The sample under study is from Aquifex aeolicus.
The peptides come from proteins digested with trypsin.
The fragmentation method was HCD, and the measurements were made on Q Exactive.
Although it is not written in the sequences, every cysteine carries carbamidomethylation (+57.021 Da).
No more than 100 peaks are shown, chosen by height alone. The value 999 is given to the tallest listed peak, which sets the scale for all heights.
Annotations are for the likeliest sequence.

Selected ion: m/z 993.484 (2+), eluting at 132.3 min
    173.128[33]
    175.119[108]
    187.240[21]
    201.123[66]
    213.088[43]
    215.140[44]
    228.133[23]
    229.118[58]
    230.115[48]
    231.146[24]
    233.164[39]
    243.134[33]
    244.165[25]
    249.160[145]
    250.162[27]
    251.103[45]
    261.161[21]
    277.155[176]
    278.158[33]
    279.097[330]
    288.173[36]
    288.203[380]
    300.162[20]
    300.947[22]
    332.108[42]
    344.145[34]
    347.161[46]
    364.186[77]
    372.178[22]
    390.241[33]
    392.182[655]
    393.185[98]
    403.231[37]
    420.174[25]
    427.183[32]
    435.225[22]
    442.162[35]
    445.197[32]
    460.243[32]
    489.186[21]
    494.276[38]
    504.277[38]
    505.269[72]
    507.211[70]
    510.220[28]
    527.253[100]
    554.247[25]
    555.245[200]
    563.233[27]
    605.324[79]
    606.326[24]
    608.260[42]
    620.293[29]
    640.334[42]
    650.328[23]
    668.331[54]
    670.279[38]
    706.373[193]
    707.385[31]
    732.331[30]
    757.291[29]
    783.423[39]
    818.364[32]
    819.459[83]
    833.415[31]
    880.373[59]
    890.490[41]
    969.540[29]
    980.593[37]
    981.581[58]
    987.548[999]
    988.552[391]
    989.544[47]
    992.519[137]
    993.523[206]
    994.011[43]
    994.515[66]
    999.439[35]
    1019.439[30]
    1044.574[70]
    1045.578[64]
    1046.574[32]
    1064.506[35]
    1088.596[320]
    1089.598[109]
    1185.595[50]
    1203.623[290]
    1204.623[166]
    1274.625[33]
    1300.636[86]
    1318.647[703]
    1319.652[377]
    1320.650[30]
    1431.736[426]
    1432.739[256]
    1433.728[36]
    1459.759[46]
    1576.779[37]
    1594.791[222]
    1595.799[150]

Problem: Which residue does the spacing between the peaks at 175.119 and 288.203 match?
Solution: The match is leucine or isoleucine (L/I): gap 113.084, residue mass 113.084.

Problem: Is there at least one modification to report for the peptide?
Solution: Modifications to report: none.

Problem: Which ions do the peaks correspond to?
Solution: 175.119 -> y1, 201.123 -> internal DI-CO, 215.140 -> internal LT, 229.118 -> internal DI, 249.160 -> internal IY-CO, 250.162 -> internal IY-CO isotope, 251.103 -> a2, 277.155 -> internal IY, 278.158 -> internal IY isotope, 279.097 -> b2, 288.203 -> y2, 332.108 -> internal DDT, 344.145 -> internal LDD, 364.186 -> a3, 390.241 -> internal IYL, 392.182 -> b3, 393.185 -> b3 isotope, 403.231 -> y3, 445.197 -> internal LDDT, 494.276 -> y9++, 504.277 -> y4, 505.269 -> internal DIYL, 507.211 -> internal YLDD, 527.253 -> a4, 555.245 -> b4, 605.324 -> y5, 606.326 -> y5 isotope, 640.334 -> a5, 668.331 -> b5, 706.373 -> y6, 819.459 -> y7, 880.373 -> b7-H2O, 890.490 -> y8, 969.540 -> y9-H2O, 987.548 -> y9, 988.552 -> y9 isotope, 999.439 -> b8, 1088.596 -> y10, 1089.598 -> y10 isotope, 1203.623 -> y11, 1204.623 -> y11 isotope, 1300.636 -> y12-H2O, 1318.647 -> y12, 1319.652 -> y12 isotope, 1320.650 -> y12 2nd isotope, 1431.736 -> y13, 1432.739 -> y13 isotope, 1576.779 -> y14-H2O, 1594.791 -> y14, 1595.799 -> y14 isotope

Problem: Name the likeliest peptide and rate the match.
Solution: YDIYLDDTPALTTTDLR
Certainty: 0.99

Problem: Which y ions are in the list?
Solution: y1, y2, y3, y4, y5, y6, y7, y8, y9, y10, y11, y12, y13 and y14.

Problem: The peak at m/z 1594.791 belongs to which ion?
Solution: The signal at m/z 1594.791 is annotated y14: the last 14 residues (YLDDTPALTTTDLR), charge 1+.

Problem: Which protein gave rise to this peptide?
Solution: Replicative DNA helicase (dnaB, O67450), residues 282 to 298.